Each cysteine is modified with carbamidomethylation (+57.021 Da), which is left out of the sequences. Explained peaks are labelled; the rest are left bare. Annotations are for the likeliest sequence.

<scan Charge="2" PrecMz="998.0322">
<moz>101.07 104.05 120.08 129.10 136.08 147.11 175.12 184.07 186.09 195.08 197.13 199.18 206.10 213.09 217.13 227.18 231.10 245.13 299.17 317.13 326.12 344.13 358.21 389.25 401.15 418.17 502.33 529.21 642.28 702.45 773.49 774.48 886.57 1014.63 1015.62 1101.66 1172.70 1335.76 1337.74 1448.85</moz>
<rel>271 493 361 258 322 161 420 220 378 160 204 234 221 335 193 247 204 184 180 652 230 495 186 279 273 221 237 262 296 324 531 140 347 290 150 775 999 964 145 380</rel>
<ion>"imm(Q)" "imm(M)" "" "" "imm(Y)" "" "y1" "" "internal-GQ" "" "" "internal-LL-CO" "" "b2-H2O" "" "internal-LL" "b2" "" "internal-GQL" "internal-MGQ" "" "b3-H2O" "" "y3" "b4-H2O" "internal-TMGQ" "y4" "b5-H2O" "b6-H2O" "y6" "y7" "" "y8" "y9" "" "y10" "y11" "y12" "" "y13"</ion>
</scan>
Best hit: ETMGQLYASQIASLLTLR - 99%
Molecular formula: C87H147N23O28S
Theoretical neutral mass: 1994.0507 Da
Error: -0.4 ppm
Explained intensity: 79%
Cleavages seen: 12 of 17
Protein: Uncharacterized protein (NCU03807, Q1K7G5)
Species: Neurospora crassa
Observed mass: 1994.050 Da
Stretches of unproven order: E1-T2, M3-Q5, S13-L14, T16-L17

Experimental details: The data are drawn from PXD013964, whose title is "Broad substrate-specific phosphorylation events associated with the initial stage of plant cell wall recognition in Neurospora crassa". The specimen is from Neurospora crassa. The sample: strain: FGSC 2489; genotype: wild type; medium: Vogel's salts, pre-grown on 2% sucrose; treatment: glucomannodextrins; dose: 2 mM; time: 2 minute. Protease: trypsin. Which instrument? Q Exactive.